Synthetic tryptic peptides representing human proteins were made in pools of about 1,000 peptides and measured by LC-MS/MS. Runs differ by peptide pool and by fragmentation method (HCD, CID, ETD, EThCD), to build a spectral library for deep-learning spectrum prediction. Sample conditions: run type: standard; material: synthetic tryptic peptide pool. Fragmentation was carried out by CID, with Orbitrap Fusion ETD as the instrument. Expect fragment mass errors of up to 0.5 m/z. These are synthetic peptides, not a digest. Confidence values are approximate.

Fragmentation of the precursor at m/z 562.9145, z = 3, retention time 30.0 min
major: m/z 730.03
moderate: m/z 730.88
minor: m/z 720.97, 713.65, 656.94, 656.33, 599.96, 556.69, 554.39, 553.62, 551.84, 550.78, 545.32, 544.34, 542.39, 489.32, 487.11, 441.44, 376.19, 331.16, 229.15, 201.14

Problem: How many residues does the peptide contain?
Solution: It has 14 residues.

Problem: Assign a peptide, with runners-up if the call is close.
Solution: DIFLDSDC[+57.0215]KDDTSR - very high, 99%

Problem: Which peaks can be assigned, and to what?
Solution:
201.14  a2
229.15  b2
376.19  b3
487.11  y12^3
489.32  b4
542.39  y9^2
599.96  y10^2
656.33  y11^2
720.97  y12-18^2
730.03  y12^2